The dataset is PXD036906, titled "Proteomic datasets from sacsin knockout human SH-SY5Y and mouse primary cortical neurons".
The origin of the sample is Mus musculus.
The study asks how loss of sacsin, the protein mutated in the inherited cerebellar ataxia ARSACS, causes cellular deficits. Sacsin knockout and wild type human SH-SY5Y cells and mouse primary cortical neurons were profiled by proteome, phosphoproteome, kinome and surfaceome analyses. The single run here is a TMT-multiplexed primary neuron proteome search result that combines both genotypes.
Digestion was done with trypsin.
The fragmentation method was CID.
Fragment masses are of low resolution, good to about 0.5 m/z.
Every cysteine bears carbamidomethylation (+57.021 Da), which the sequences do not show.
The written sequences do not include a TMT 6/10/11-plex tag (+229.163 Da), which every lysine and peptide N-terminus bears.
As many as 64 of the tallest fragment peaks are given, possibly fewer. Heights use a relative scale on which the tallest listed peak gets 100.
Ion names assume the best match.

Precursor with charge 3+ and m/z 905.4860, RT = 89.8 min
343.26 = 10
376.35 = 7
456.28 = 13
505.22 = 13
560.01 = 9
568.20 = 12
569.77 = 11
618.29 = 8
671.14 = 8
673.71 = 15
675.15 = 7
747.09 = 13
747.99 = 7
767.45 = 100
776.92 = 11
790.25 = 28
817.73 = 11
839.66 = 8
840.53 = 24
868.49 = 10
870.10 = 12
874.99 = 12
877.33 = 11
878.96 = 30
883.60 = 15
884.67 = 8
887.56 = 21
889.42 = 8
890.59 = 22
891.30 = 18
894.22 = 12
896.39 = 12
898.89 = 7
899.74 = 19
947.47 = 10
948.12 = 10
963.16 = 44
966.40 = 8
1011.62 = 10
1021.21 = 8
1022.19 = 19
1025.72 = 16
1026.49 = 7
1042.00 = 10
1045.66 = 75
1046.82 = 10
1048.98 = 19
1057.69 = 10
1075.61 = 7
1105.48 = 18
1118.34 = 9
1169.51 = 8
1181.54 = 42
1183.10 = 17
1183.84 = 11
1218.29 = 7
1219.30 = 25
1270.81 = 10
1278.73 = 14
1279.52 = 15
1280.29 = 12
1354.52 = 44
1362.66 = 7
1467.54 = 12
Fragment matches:
671.14  y7
568.20  y11²⁺
767.45  y15²⁺
963.16  y18²⁺
1105.48  y21²⁺
1169.51  y22²⁺
505.22  b2
618.29  b3
1181.54  b8
887.56  b14²⁺
1270.81  b22²⁺
1011.62  y19-H2O²⁺
790.25  b5 or b12²⁺
1048.98  y20²⁺ or b17-H2O²⁺
899.74  p-H2O³⁺
Best hit: FQIGDYLDIAITPPNRAPPSSGR [very likely, 90%]
Chemical formula: C119[13C]4H193N32[15N]O36 | Monoisotopic mass: 2713.4391 Da | Mass error: -1.1 ppm | Observed mass: 2713.436 Da